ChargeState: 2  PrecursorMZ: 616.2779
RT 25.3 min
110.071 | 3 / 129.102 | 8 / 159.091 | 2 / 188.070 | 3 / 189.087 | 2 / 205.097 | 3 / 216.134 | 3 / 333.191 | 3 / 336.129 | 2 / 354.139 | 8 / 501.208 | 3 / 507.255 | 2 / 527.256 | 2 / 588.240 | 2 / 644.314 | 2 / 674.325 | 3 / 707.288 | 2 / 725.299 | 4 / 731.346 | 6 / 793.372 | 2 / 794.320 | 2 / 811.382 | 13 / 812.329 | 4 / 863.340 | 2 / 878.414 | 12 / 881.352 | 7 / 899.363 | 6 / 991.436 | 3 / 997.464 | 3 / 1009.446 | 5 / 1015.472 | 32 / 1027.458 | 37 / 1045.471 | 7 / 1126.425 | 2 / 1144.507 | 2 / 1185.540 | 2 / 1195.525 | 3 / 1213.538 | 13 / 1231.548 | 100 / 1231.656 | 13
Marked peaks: 110.071 = imm(H); 159.091 = imm(W); 189.087 = a(2); 205.097 = y(1); 216.134 = internal SK; 333.191 = y(2); 336.129 = b(3)-H2O; 354.139 = b(3); 501.208 = b(4); 507.255 = y(4); 588.240 = b(5); 644.314 = y(5); 707.288 = b(6)-H2O; 725.299 = b(6); 731.346 = y(6); 794.320 = b(7)-H2O; 812.329 = b(7); 878.414 = y(7); 881.352 = b(8)-H2O; 899.363 = b(8); 997.464 = y(8)-H2O; 1009.446 = b(9)-H2O; 1015.472 = y(8); 1027.458 = b(9); 1144.507 = y(9); 1231.548 = precursor
Putative peptide: SEHFSHSSKW (very strong)
Mods: none | Molecular formula: C55H74N16O17 | Precursor error: -0.4 ppm | Cleavages seen: 9 of 9 | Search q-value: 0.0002 | From protein: Sperm-associated antigen 5 (SPAG5, Q96R06) | Location: 80-89 | Measured neutral mass: 1230.541 Da

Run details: Sample: Homo sapiens. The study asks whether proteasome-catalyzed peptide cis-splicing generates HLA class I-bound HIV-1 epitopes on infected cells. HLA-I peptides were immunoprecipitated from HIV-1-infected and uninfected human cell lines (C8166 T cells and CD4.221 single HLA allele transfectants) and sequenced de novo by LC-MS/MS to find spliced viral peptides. Digestion: none; peptides measured without protease treatment. Mass spectrometer: Orbitrap Fusion Lumos.